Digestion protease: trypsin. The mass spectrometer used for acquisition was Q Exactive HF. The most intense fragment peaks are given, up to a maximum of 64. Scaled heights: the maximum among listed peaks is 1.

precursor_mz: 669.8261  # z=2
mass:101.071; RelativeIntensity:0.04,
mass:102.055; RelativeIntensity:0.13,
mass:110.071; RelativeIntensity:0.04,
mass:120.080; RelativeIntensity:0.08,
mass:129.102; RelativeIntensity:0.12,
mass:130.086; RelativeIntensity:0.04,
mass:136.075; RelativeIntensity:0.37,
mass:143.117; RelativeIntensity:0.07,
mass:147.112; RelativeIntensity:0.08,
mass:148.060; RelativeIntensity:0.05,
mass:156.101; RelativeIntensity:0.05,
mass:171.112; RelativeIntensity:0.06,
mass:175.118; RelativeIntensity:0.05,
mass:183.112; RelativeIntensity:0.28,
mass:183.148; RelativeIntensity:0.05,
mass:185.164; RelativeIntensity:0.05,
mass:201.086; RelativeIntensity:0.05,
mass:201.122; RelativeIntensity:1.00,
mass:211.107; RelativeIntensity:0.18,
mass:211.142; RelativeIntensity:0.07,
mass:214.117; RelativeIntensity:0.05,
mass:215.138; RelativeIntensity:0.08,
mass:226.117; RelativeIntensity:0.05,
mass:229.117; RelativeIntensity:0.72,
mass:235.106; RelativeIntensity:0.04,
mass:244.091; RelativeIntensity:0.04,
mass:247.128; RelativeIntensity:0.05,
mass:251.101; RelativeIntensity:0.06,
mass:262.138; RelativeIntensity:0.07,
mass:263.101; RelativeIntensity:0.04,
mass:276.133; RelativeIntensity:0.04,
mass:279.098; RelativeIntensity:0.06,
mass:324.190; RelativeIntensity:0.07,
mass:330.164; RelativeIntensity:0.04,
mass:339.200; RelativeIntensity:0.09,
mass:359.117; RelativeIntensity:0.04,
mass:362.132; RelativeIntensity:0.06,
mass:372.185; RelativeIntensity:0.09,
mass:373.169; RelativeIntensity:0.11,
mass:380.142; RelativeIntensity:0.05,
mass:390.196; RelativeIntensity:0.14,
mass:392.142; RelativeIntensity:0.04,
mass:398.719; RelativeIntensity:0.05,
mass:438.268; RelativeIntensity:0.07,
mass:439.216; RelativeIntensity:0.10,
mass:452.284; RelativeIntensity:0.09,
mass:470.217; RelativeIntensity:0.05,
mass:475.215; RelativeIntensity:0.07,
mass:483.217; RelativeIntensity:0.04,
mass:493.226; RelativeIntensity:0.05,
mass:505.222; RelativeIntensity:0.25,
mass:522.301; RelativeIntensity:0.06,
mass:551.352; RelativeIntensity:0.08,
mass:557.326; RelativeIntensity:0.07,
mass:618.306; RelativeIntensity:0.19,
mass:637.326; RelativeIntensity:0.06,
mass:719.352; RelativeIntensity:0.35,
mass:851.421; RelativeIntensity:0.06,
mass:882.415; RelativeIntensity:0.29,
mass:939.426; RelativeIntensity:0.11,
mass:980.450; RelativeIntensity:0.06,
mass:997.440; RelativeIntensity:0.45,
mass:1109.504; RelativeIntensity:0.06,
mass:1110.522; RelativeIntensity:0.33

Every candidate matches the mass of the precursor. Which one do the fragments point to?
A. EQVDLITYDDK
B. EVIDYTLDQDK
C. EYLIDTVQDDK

Choose B, EVIDYTLDQDK.

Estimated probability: 99%
Annotated peaks:
101.071: imm. Q
102.055: a1
129.102: y1-H2O
130.086: y1-NH3
136.075: imm. Y
147.112: y1
201.122: a2
211.107: b2-H2O
215.138: internal TL
229.117: b2
244.091: internal DQ
251.101: internal DY-CO
262.138: y2
279.098: internal DY
324.190: b3-H2O
330.164: internal TLD
359.117: internal DQD
362.132: internal DYT-H2O
372.185: y3-H2O
373.169: y3-NH3
380.142: internal DYT
390.196: y3
439.216: b4-H2O
493.226: internal IDYT
505.222: y4
618.306: y5
719.352: y6
882.415: y7
997.440: y8
1110.522: y9